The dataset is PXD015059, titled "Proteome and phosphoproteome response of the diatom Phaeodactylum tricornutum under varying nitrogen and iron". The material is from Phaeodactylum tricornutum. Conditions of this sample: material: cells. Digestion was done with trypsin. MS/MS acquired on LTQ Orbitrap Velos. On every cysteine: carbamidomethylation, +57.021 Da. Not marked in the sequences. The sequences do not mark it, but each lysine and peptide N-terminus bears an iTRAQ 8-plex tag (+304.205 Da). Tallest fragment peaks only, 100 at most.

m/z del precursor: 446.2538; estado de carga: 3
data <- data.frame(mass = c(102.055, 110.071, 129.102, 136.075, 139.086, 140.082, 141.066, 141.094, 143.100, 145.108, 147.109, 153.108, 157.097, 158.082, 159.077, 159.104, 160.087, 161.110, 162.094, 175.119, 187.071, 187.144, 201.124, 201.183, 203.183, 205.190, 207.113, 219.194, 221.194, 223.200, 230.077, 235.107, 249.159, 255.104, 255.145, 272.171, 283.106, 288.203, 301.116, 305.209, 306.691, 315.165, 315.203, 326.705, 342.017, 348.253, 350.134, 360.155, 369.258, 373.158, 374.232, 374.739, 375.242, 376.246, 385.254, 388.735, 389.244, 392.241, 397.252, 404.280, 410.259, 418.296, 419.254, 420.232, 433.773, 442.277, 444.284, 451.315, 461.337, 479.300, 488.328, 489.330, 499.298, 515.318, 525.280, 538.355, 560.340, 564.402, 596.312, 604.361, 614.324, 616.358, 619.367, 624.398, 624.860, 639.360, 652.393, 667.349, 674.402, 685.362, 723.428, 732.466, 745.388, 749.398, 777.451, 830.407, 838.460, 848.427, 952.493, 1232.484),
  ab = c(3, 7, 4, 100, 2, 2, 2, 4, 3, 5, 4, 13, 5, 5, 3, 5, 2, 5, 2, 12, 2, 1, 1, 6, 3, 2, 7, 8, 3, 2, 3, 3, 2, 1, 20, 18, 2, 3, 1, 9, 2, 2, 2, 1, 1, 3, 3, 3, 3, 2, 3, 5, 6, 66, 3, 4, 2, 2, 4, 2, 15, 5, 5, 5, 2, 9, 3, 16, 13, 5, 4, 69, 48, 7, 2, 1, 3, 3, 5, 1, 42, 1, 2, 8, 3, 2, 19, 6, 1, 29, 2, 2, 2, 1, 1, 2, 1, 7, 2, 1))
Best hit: ALYADGGIPR (near certain)
Modifications: only the fixed ones; Monoisotopic mass: 1335.7454 Da; Matched intensity: 68%; Cleavages seen: 9 of 9; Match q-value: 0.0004; Protein: Uncharacterized protein (PTTT1_LOCUS8415, A0A8J9SQ22); Taxon: Phaeodactylum tricornutum; Observed mass: 1335.740 Da
Assigned peaks: 136.075: imm Y, 159.077: internal-AD-CO, 175.119: y1, 187.071: internal-AD, 207.113: internal-YA-CO, 230.077: internal-DGG, 235.107: internal-YA, 255.145: y2-NH3, 272.171: y2, 301.116: internal-ADGG, 305.209: tag ion, 348.253: a1, 350.134: internal-YAD, 376.246: b1, 385.254: y3, 442.277: y4, 461.337: a2, 489.330: b2, 499.298: y5, 596.312: y6-H2O, 614.324: y6, 624.398: a3, 652.393: b3, 667.349: y7-H2O, 685.362: y7, 723.428: b4, 830.407: y8-H2O, 838.460: b5, 848.427: y8, 952.493: b7